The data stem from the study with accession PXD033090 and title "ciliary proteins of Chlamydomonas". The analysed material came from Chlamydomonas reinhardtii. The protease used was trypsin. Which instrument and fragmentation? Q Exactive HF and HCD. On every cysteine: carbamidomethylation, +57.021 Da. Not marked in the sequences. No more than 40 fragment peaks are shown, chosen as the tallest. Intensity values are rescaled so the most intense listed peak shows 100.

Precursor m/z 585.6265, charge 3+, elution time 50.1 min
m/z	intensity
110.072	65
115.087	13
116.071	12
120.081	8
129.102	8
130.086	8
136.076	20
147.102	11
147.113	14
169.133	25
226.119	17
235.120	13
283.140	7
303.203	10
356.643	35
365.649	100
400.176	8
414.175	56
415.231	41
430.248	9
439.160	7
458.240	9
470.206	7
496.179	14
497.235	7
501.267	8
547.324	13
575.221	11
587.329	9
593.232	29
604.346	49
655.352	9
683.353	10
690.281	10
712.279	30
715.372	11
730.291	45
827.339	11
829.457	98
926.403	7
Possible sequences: {"HPGHADDPVPQGPFGVK": "99%"}
Modified residues: none | Calculated monoisotopic mass: 1753.8536 Da | Cleavages seen: 8 of 16 | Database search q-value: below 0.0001 | From protein: EFHB C-terminal EF-hand domain-containing protein (CHLRE_18g749947v5, A0A2K3CNK8) | Species: Chlamydomonas reinhardtii | Observed mass: 1753.858 Da
Interpreted peaks: imm(H) (110.072), imm(F) (120.081), y1-H2O (129.102), y1-NH3 (130.086), y1 (147.113), int(PQ) (226.119), b2 (235.120), int(PQG) (283.140), y3 (303.203), b7-H2O^2 (356.643), b7^2 (365.649), b8^2 (414.175), y8^2 (415.231), int(HADD) (439.160), y5 (547.324), int(PGHADD) (593.232), y6 (604.346), b7-H2O (712.279), y7-NH3 (715.372), b7 (730.291), b8 (827.339), y8 (829.457)